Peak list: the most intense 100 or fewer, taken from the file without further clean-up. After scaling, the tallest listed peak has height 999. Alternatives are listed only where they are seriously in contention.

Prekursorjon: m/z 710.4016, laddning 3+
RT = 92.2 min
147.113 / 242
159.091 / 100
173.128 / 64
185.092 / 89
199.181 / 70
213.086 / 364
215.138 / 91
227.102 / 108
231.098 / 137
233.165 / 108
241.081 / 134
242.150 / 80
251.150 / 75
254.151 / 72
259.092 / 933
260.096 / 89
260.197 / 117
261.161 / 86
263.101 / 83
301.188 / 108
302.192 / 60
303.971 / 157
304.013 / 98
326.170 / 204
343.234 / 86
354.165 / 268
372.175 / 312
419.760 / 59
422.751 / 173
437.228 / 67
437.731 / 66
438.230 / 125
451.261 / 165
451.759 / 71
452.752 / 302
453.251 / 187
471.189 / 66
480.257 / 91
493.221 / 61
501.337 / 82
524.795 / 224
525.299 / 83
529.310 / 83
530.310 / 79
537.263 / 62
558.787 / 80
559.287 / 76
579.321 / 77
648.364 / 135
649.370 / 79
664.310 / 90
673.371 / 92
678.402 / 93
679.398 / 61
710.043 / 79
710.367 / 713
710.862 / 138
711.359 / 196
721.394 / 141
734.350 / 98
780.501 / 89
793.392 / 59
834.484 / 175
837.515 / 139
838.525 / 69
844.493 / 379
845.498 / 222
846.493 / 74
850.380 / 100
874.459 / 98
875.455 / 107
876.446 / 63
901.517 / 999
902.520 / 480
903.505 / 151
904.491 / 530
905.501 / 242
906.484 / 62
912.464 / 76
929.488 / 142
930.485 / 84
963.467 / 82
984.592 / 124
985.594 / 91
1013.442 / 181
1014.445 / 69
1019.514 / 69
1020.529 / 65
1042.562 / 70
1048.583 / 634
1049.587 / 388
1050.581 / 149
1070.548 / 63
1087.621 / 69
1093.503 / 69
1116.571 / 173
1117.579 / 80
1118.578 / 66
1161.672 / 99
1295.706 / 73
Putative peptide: LHLSGVNLPGVLQQGC(+57.02)LPVK
Confidence: 90%
Theoretical neutral mass: 2128.1827 Da
Precursor error: +0.1 ppm
Matched intensity: 10%
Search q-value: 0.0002
From protein: Ras association (RalGDS/AF-6) and pleckstrin homology domains 1 (RAPH1, A0A3Q1M2Z8)
Protein positions: 1068-1087
Taxon: Bos taurus
Order taken from the database: L1-H2, L3-S4, G5-N7, P9-V11, G15-L17, P18-V19
Fragment matches:
147.11 → y1
251.15 → b2
343.23 → y3
451.26 → b4
648.36 → y12++
673.37 → y6
721.39 → b7
834.48 → b8
912.46 → y8-NH3
929.49 → y8
930.49 → y8 isotope
1042.56 → y9
1087.62 → b11
1295.71 → y12
Likely co-fragmented peptide: EEIFGPVM(+15.99)QILK, 2+, precursor 710.38. Ions: b2 259.09, y2 260.20, b3 372.18, y4 501.34, y7 844.49, y8 901.52, y9 1048.58, y10 1161.67

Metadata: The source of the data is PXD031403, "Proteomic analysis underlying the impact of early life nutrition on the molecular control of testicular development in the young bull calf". The sample derives from Bos taurus. Recorded for this sample: material: testes parenchyma. Protease used: trypsin. Acquisition details: instrument Q Exactive, fragmentation HCD.